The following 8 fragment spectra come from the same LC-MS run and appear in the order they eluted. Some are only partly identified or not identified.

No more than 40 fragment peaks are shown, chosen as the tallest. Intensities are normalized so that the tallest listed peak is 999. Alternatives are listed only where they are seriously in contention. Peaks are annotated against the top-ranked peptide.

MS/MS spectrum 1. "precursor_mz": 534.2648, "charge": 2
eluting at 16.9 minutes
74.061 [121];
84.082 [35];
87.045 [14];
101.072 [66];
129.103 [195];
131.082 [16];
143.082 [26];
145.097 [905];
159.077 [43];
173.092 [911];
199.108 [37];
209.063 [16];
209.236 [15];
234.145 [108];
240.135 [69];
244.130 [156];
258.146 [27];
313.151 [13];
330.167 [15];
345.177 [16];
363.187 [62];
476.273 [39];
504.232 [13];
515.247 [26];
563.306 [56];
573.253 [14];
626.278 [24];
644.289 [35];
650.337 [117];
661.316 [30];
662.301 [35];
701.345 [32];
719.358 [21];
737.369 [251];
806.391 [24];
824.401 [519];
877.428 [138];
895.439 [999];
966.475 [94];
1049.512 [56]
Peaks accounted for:
895.44	y9
173.09	b2
145.10	a2
824.40	y8
737.37	y7
244.13	b3
877.43	y9-H2O
74.06	a1
650.34	y6
234.15	y2
966.48	y10
240.14	internal EK-H2O
363.19	y3
563.31	y5
159.08	internal AS
476.27	y4
84.08	immonium K-NH3
258.15	internal EK
143.08	internal AA
806.39	y8-H2O
719.36	y7-H2O
131.08	internal AS-CO
345.18	y3-H2O
330.17	internal SLE
313.15	b4-H2O
Possible identities:
  TAASSSSLEKS, probability 99%
Elemental formula: C42H74N12O20
Mass error: +0.8 ppm
Order not shown by the fragments: K10-S11

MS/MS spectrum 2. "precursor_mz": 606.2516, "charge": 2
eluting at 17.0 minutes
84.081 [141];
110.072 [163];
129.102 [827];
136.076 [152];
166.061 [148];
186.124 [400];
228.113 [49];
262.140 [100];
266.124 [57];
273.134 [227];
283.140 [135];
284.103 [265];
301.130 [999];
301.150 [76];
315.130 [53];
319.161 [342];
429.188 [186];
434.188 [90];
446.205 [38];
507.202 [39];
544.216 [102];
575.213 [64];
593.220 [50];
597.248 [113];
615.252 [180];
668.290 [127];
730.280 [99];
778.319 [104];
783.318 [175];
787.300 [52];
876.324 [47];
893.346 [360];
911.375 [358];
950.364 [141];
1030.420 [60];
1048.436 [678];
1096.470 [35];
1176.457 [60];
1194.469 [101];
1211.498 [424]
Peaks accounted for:
1211.50	parent
893.35	b7
319.16	y3
615.25	b5
110.07	immonium H
136.08	immonium Y
84.08	immonium K-NH3
950.36	b8
668.29	y6
597.25	y5
778.32	b6
544.22	b4
262.14	y2
434.19	y4
301.15	y3-H2O
876.32	b7-NH3
Possible identities:
  HDQYAYDGKD, probability 99%
Elemental formula: C52H70N14O20
Mass error: -0.4 ppm
Protein match: HLA class I histocompatibility antigen, B alpha chain (HLA-B, P01889)
Protein positions: 137-146
Order not shown by the fragments: H1-Y4, K9-D10

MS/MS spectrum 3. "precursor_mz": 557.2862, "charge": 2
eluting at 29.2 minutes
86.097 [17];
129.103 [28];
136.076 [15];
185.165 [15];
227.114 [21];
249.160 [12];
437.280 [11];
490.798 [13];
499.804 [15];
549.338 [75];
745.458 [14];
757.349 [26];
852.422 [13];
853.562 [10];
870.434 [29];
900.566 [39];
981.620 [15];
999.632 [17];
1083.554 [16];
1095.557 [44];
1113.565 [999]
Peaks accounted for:
1113.57	parent
870.43	y8
757.35	y7
227.11	b2-NH3
86.10	immonium L/I
852.42	b8
Possible identities:
  SRISSSSFSR, probability 90%
Elemental formula: C45H76N16O17
Mass error: +0.4 ppm
Protein match: Keratin, type II cytoskeletal 8 (KRT8, P05787)
Protein positions: 31-40
Order not shown by the fragments: S1-R2, S4-F8, S9-R10

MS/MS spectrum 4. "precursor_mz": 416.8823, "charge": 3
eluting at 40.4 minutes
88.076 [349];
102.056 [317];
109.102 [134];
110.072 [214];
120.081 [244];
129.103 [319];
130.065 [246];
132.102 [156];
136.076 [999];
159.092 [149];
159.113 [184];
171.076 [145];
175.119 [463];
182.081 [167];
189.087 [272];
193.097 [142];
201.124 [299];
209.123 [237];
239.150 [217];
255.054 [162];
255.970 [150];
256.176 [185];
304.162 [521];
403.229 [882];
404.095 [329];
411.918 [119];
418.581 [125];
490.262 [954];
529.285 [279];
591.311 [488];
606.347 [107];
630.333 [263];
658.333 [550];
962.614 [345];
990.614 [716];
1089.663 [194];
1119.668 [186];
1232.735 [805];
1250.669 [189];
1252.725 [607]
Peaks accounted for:
490.26	y4
403.23	y3
658.33	b5
304.16	y2
591.31	y5
175.12	y1
102.06	immonium E
529.29	b4
630.33	a5
120.08	b2-NH3(2+)
239.15	b2-NH3
256.18	b2
159.09	immonium W
Possible identities:
  VRWSETSVER, probability 99%
Elemental formula: C53H85N17O18
Mass error: -0.6 ppm
Protein match: Transmembrane 9 superfamily member 1 (TM9SF1, O15321)
Protein positions: 206-215
Order not shown by the fragments: V1-R2, W3-S4

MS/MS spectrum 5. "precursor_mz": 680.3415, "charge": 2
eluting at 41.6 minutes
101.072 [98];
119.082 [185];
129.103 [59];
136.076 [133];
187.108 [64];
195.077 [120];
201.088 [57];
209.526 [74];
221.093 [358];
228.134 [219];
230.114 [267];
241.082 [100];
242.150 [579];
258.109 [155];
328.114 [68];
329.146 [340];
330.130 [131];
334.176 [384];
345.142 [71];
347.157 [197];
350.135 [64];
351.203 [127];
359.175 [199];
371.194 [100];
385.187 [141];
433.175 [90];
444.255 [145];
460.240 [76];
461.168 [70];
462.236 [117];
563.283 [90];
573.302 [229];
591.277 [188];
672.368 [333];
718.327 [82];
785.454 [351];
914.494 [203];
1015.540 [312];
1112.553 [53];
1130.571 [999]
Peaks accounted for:
1130.57	y10
785.45	y7
672.37	y6
1015.54	y9
230.11	b2
573.30	y5
914.49	y8
444.26	y4
101.07	immonium Q
345.14	b3
328.11	b3-NH3
187.11	y2
1112.55	y10-H2O
Possible identities:
  TQDTELVETRPA, probability 99%
Elemental formula: C56H94N16O23
Mass error: +0.5 ppm
Order not shown by the fragments: T1-Q2, T9-R10, P11-A12

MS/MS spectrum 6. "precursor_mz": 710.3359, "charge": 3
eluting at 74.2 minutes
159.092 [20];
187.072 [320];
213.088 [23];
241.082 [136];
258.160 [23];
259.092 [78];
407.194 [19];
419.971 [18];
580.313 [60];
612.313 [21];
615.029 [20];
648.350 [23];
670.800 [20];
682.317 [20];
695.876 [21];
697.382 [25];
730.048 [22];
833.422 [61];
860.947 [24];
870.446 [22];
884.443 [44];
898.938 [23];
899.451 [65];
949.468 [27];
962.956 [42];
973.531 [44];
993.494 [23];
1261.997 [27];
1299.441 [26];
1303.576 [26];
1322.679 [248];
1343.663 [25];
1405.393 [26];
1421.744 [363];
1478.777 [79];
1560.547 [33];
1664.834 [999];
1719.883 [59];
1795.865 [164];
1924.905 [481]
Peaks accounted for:
1664.83	b14
1924.91	b16
1421.74	b11
187.07	y2-H2O
1322.68	b10
1795.87	b15
241.08	internal EE-H2O
1478.78	b12
259.09	internal EE
580.31	b9(2+)
973.53	b8
962.96	b16(2+)
159.09	immonium W
Possible identities:
  YAKRAFVHWYVGEGMEEG, probability 90%
Elemental formula: C98H137N25O27S
Mass error: +1.0 ppm
Order not shown by the fragments: Y1-H8, E13-G14, E17-G18

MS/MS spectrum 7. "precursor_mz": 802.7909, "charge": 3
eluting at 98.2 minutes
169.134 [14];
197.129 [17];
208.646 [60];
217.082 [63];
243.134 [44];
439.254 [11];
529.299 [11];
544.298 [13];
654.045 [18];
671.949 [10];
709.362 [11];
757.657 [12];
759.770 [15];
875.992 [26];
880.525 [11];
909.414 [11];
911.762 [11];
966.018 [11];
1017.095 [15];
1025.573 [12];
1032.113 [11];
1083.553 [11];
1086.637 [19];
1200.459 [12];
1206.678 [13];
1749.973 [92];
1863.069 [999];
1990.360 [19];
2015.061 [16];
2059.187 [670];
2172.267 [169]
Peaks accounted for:
1863.07	b17
2059.19	b19
2172.27	b20
1749.97	b16
217.08	y2-H2O
243.13	internal LE
1086.64	b20(2+)
197.13	internal PV
169.13	internal PV-CO
544.30	y5
439.25	internal PVLE
529.30	b5
Possible identities:
  LSEKAKPALEDLRQGLLPVLES, probability 60%

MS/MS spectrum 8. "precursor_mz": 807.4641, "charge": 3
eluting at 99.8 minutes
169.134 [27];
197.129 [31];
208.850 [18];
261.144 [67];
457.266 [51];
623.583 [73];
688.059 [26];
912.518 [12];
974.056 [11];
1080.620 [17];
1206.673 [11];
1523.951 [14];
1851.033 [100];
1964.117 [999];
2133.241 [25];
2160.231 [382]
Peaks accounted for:
1964.12	b18
2160.23	b20
1851.03	b17
261.14	y2
457.27	y4
197.13	b2-H2O
1080.62	b20(2+)
974.06	b18-NH3(2+)
Possible identities:
  TLSEKAKPALEDLRQGLLPVLE, probability 60%

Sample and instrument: Taxon: Homo sapiens. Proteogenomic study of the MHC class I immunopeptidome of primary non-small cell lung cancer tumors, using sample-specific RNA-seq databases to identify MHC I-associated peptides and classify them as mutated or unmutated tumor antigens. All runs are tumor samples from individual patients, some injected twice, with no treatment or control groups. Conditions of this sample: material: lung tumor tissue; clinical group: non-small cell lung carcinoma; extract: MHC class I immunoprecipitation (W6/32), eluted peptides. Digestion: none; peptides measured without protease treatment. The spectra were recorded on orbitrap.